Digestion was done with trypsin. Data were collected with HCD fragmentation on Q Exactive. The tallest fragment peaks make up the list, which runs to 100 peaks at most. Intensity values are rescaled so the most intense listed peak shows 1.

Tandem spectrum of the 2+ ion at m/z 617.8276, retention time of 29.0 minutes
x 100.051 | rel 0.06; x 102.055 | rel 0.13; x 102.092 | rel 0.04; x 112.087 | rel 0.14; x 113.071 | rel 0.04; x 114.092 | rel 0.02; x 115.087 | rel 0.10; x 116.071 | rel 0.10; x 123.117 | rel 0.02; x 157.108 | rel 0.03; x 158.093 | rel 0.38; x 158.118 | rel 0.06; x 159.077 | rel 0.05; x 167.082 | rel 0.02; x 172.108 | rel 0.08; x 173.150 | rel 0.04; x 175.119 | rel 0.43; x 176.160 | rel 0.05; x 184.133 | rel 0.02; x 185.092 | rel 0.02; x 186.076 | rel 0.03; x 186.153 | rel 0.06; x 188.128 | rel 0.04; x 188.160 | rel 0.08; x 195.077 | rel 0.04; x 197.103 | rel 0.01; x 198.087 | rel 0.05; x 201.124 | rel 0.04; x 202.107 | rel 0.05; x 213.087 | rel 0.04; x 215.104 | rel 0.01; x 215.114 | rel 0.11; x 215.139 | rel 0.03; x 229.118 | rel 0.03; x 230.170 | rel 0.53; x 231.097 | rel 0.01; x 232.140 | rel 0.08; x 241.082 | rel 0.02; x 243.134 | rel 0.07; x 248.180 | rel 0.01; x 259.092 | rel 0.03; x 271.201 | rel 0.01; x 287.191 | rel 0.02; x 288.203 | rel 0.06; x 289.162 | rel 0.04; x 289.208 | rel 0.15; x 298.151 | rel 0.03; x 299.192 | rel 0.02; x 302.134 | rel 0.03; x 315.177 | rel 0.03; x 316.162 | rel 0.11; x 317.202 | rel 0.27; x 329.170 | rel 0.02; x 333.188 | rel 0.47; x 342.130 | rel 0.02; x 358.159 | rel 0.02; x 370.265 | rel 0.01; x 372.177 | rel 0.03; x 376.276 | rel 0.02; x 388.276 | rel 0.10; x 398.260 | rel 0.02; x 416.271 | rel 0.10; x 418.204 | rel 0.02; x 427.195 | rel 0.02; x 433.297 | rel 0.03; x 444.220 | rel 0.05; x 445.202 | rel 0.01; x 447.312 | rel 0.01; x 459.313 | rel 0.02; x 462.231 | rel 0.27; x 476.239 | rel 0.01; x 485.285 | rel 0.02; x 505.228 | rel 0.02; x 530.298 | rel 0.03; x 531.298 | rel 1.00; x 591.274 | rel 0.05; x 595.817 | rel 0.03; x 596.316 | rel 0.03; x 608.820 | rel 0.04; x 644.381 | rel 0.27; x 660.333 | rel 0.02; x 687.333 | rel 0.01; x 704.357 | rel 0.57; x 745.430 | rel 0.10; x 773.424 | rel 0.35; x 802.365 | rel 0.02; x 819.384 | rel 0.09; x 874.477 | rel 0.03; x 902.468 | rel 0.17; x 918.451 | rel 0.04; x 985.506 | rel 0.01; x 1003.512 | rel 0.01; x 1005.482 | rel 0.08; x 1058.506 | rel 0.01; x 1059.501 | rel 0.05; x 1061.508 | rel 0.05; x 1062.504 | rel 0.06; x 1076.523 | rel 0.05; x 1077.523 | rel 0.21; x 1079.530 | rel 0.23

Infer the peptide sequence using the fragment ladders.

Converting the precursor at m/z 617.8276 (2+) to neutral mass gives 1233.641 Da.

y fragments, read from the C-terminus, starting with one water and one proton (19.018):
y1 175.119: +156.101 = R
y2 232.140: +57.021 = G
y3 333.188: +101.048 = T
y4 462.231: +129.043 = E
y5 591.274: +129.043 = E
y6 704.357: +113.083 = L/I
y7 819.384: +115.027 = D
y8 918.451: +99.067 = V
Interval from the last y ion to the full peptide (MH+): 316.20 = S with the terminal +229.16

b series, N-terminal end first, starting from the mass of a proton (1.007):
b1 317.202: +316.195 = S with the terminal +229.16
b2 416.271: +99.069 = V
b3 531.298: +115.027 = D
b4 644.381: +113.083 = L/I
b5 773.424: +129.043 = E
b6 902.468: +129.044 = E
b7 1003.512: +101.044 = T
Gap from the last b ion to MH+ - H2O: 213.13 = tentatively G + R, or N + V, order unknown

It matches [TMT6plex]-SVDLEETGR, which is 1233.640 Da by calculation. The ladders do not distinguish L from I.

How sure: 0.99
Peaks accounted for:
102.055 immonium E
112.087 immonium R-NH3
157.108 y(1)-H2O
158.093 y(1)-NH3
159.077 int. TG
175.119 y(1)
201.124 int. DL-CO
213.087 int. ET-H2O
215.104 int. VD
215.114 y(2)-NH3
215.139 int. LE-CO
229.118 int. DL
230.170 intact tag
231.097 int. ET
232.140 y(2)
241.082 int. EE-H2O
243.134 int. LE
259.092 int. EE
289.208 a(1)
315.177 y(3)-H2O
316.162 y(3)-NH3
317.202 b(1)
333.188 y(3)
358.159 int. DLE
372.177 int. LEE
388.276 a(2)
398.260 b(2)-H2O
416.271 b(2)
444.220 y(4)-H2O
445.202 y(4)-NH3
462.231 y(4)
531.298 b(3)
591.274 y(5)
608.820 p-H2O²⁺
644.381 b(4)
687.333 y(6)-NH3
704.357 y(6)
745.430 a(5)
773.424 b(5)
802.365 y(7)-NH3
819.384 y(7)
874.477 a(6)
902.468 b(6)
918.451 y(8)
985.506 b(7)-H2O
1003.512 b(7)